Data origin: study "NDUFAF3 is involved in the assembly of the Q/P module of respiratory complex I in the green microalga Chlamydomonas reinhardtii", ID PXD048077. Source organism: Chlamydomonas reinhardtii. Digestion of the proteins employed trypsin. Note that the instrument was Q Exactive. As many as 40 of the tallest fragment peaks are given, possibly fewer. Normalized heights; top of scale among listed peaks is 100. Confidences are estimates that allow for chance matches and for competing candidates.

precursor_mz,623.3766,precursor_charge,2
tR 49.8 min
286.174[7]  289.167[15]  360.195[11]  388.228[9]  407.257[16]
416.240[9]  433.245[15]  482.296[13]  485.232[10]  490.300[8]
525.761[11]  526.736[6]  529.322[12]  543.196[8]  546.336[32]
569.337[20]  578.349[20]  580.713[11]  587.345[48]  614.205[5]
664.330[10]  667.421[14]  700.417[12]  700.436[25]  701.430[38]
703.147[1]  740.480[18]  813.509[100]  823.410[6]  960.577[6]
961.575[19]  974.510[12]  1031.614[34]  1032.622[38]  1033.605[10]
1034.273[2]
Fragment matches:
ion	m/z
y5	587.345
y6	700.417
y7	813.509
y7^2	407.257
y8	960.577
y9	1031.614
b3	286.174
b4	433.245
b5	546.336
y5-H2O	569.337
y9 isotope	1032.622
Peptide matches:
  TLAFIIPTIEK, 99%
Chemical formula: C60H100N12O16
Mass error: +0.5 ppm
Matched intensity: 52%
Bonds covered: 5 of 10
Taxon: Chlamydomonas reinhardtii
Measured neutral mass: 1244.739 Da
Stretches of unproven order: T1-L2, P7-K11